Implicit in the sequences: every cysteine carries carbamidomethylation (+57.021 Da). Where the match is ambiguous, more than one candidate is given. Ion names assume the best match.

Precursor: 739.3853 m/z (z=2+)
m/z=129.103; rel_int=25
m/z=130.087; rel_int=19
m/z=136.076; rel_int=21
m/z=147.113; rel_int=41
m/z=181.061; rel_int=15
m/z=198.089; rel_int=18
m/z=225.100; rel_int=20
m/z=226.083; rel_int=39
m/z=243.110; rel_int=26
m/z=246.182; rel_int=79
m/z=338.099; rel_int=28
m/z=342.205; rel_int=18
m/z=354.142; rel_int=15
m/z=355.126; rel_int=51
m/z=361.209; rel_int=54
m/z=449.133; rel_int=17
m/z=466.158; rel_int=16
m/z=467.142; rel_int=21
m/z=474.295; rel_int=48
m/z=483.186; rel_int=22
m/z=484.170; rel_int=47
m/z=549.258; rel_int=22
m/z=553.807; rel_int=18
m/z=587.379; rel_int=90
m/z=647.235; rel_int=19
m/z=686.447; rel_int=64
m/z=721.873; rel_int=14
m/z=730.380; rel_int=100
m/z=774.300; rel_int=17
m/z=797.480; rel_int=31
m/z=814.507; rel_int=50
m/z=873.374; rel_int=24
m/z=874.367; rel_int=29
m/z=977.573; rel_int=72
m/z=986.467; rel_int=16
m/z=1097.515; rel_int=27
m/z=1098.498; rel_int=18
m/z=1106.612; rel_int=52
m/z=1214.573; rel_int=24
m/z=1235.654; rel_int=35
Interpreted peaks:
  129.103 y1-H2O
  130.087 y1-NH3
  136.076 immonium Y
  147.113 y1
  225.100 b2-H2O
  226.083 b2-NH3
  243.110 b2
  246.182 y2
  342.205 int(LLD)
  354.142 b3-H2O
  355.126 b3-NH3
  361.209 y3
  474.295 y4
  483.186 b4-H2O
  484.170 b4-NH3
  553.807 y9++
  587.379 y5
  647.235 b5-NH3
  686.447 y6
  730.380 precursor-H2O++
  797.480 y7-NH3
  814.507 y7
  873.374 b7-H2O
  874.367 b7-NH3
  977.573 y8
  986.467 b8-H2O
  1106.612 y9
  1214.573 b10-H2O
  1235.654 y10
Best candidate: QNQ(deam)EYQVLLDVK - firm, 99%
Modifications: deamidation on Q3; Molecular formula: C65H104N16O23; Monoisotopic mass: 1476.7460 Da; Precursor mass error: +6.8 ppm; Share of listed intensity explained: 84%; Backbone bonds with an ion: 10 of 11

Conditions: The sample was obtained from Homo sapiens. Protein digestion was performed with trypsin. Fragmentation = HCD.